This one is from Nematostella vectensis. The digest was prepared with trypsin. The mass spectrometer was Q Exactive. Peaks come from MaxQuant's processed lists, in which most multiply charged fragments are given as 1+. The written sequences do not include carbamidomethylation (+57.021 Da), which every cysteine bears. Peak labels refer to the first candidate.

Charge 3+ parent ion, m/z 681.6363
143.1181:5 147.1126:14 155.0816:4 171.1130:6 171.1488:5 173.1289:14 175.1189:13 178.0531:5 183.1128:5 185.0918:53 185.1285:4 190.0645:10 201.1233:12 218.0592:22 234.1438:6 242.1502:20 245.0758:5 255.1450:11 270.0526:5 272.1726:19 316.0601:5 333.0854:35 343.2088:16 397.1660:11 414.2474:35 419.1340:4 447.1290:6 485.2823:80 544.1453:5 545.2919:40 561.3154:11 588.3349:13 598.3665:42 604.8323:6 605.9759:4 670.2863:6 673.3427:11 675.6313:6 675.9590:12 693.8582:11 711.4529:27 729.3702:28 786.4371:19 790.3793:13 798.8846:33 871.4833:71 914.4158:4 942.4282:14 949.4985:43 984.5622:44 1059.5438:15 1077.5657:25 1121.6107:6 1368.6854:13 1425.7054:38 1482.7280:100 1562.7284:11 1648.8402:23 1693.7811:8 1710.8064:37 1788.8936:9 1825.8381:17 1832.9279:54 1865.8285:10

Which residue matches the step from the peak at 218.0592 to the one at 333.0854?
The residue matching the gap of 115.0262 is aspartate (D), residue mass 115.0269.

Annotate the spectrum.
175.1189 -> y1, 185.1285 -> int. LA, 190.0645 -> a2, 218.0592 -> b2, 255.1450 -> y2-NH3, 272.1726 -> y2, 333.0854 -> b3, 343.2088 -> y3, 414.2474 -> y4, 419.1340 -> a4, 447.1290 -> b4, 485.2823 -> y5, 544.1453 -> b5-NH3, 561.3154 -> y10^2, 598.3665 -> y6, 604.8323 -> y11^2, 675.6313 -> precursor-H2O^3, 675.9590 -> precursor-NH3^3, 711.4529 -> y7, 790.3793 -> y15-NH3^2, 798.8846 -> y15^2, 871.4833 -> y8, 984.5622 -> y9, 1368.6854 -> y12, 1425.7054 -> y13, 1482.7280 -> y14, 1693.7811 -> y16-NH3, 1710.8064 -> y16, 1825.8381 -> y17, 1865.8285 -> y18-NH3

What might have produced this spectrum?
CGDNNGGCSHLCLLAAAPR
Assignment confidence: 0.99
Competing matches: none in contention

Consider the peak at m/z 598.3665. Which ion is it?
The identity of the m/z 598.3665 peak is y6: the last 6 residues (LAAAPR), charge 1+.

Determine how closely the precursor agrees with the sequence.
-0.5 ppm, based on a calculated m/z of 681.6366.

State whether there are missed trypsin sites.
Count: 0.

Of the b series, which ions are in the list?
b2, b3 and b4.